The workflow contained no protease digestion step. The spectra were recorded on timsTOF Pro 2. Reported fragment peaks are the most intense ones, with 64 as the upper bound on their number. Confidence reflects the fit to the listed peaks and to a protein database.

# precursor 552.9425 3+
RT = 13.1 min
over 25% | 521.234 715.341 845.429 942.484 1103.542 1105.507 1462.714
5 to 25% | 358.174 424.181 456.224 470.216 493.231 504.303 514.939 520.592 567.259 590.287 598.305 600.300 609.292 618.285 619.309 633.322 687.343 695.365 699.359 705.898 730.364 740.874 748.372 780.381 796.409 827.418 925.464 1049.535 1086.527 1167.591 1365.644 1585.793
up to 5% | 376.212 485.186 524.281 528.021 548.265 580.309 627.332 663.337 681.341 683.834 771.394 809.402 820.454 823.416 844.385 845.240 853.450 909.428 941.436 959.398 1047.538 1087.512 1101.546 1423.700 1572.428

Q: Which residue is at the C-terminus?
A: Glutamine (Q).

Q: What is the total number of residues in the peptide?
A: Residues: 14.

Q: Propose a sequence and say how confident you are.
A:
* PPPPYYPPEDKKTQ	99%

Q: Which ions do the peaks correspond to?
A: 358.174 PPY internal; 376.212 y3; 424.181 PYY internal; 470.216 PEDK internal; 504.303 y4; 520.592 y13³⁺; 521.234 PPYY internal; 598.305 PEDKK internal; 618.285 PPPYY internal; 619.309 y5; 687.343 a6; 695.365 PPEDKK internal; 699.359 PEDKKT internal; 715.341 b6; 730.364 y6-H2O; 748.372 y6; 771.394 y13-H2O²⁺; 780.381 y13²⁺; 827.418 y7-H2O; 845.429 y7; 909.428 b8; 925.464 y8-NH3; 942.484 y8; 1087.512 y9-H2O; 1105.507 y9; 1365.644 y11; 1462.714 y12